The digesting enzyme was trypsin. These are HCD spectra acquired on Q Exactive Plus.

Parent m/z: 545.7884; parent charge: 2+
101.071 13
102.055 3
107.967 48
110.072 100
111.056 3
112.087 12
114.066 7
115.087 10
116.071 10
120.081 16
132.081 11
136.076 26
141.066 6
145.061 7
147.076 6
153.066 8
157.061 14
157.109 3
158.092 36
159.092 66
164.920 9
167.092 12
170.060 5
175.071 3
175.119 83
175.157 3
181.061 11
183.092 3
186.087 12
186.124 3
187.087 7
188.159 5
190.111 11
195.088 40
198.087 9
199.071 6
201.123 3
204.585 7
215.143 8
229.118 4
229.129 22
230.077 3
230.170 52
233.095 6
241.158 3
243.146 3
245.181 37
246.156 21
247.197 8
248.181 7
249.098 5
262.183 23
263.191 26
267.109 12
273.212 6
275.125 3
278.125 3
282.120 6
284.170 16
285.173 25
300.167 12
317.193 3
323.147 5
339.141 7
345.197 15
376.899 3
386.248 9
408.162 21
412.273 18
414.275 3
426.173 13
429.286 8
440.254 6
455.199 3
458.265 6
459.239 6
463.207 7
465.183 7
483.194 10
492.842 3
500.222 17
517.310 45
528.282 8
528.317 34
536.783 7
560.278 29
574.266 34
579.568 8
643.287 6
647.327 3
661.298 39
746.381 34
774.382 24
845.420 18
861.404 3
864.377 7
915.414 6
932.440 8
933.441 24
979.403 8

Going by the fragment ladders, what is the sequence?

Neutral mass 1089.562 Da (precursor m/z 545.7884, 2+).

y ladder, read from the C-terminal end, beginning with water plus a proton (19.018):
y1 175.119: +156.101 = R
y2 246.156: +71.037 = A
y3 317.193: +71.037 = A
y5 517.310: +200.117 = a gap (could be L/I + S, or T + V, in either order)
y7 746.381: +229.071 = a gap (could be D + N, in either order)
Taking the last y ion from MH+ leaves 344.19 = D with the terminal +229.16

b ions read from the N-terminal end; the starting point is a proton (1.007):
b1 345.197: +344.190 = D with the terminal +229.16
b2 459.239: +114.042 = N
b3 574.266: +115.027 = D
b4 661.298: +87.032 = S
b5 774.382: +113.084 = L/I
b6 845.420: +71.038 = A
The last b ion falls 227.14 short of MH+ minus water, which corresponds to a gap (could be A + R, or L/I + N, or Q + V, in either order)

The peptide in the match is (+229.16)-DNDSLAAR, at 1089.562 Da by calculation. The ladders do not distinguish L from I.

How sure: secure
Peaks accounted for: 112.087 -> immonium R-NH3 | 157.109 -> y1-H2O | 158.092 -> y1-NH3 | 175.119 -> y1 | 229.129 -> y2-NH3 | 230.170 -> cleaved tag | 246.156 -> y2 | 300.167 -> y3-NH3 | 317.193 -> y3 | 345.197 -> b1 | 459.239 -> b2 | 517.310 -> y5 | 536.783 -> prec-H2O 2+ | 574.266 -> b3 | 643.287 -> b4-H2O | 661.298 -> b4 | 746.381 -> y7 | 774.382 -> b5 | 845.420 -> b6